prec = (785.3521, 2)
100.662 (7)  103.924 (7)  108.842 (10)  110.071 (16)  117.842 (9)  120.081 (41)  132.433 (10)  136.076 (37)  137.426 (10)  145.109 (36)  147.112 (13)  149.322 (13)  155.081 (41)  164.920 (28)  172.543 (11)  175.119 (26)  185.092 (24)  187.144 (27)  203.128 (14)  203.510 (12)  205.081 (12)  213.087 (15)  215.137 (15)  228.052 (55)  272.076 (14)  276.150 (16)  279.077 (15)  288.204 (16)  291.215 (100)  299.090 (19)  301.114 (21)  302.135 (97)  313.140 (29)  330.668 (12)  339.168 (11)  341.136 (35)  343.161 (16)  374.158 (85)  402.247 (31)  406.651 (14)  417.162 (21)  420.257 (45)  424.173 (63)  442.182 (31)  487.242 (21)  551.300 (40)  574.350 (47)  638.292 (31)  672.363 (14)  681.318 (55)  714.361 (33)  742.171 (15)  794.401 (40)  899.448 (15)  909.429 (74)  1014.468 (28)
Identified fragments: {"y2 +GQ(deam)": 205.081, "y3 +P": 302.135, "y4 +D": 417.162, "b1 +(itraq4)-M": 276.150, "b5": 681.318, "b6 +L": 794.401, "b7 +D": 909.429, "int(NLD)": 343.161, "Imm-F": 120.081, "whole tag": 145.109}
Interpretation: (itraq4)-MFGSNLDLMDPGQ(deam) (confidence 0.99)
Modified residues: an iTRAQ 4-plex tag on the N-terminus and deamidation on Q13
Molecular formula: C64[13C]3H104N15[15N]O23S2
Monoisotopic mass: 1568.6973 Da
Precursor mass error: -4.9 ppm
Bonds covered: 7 of 12
Protein: cAMP-dependent protein kinase type II-alpha regulatory subunit (Prkar2a, P12367)
Order not shown by the fragments: F2-N5, L8-M9, G12-Q13

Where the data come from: Taxonomy: Mus musculus. Experimental condition: material: sperm; itraq mix: Cmtm4 knockout and wild type. Protease used: trypsin. Mass spectrometer: Q Exactive.